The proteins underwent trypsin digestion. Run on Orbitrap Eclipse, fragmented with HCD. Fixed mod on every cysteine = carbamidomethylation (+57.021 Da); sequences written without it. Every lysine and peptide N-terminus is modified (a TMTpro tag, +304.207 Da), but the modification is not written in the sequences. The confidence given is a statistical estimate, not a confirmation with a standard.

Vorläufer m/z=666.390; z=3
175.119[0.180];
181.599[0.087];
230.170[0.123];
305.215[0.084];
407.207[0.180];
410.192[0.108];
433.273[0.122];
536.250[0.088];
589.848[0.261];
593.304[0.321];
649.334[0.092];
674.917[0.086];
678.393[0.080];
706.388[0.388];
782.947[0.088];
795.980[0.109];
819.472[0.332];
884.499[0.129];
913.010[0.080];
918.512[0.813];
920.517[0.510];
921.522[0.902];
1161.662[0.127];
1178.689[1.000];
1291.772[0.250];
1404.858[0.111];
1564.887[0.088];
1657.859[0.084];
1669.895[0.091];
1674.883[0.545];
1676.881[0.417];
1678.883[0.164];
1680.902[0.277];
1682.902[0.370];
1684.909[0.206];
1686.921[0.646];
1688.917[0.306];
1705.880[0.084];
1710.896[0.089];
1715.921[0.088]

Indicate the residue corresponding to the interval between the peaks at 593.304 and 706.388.
It works out to 113.084, which fits leucine or isoleucine (L/I) (residue mass 113.084).

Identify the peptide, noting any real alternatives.
#1 GACLLPKIETMR	secure, 99%

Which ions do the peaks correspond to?
175.119 (y1), 305.215 (cleaved tag), 407.207 (y3), 433.273 (b2), 536.250 (y4), 589.848 (y7^2+), 593.304 (b3), 649.334 (y5), 674.917 (b7^2+), 678.393 (a4), 706.388 (b4), 782.947 (y10^2+), 795.980 (b9^2+), 819.472 (b5), 1161.662 (y7-NH3), 1178.689 (y7), 1291.772 (y8), 1404.858 (y9), 1564.887 (y10)

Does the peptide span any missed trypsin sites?
Cleavage was missed after K7, for a total of 1.

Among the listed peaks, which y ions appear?
y1, y3, y4, y5, y7, y8, y9 and y10.

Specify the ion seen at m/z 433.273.
What appears at m/z 433.273 is b2, namely the first 2 residues (GA), charge 1+.

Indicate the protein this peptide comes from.
Albumin (ALB, P02769, Bos taurus), residues 198 to 209.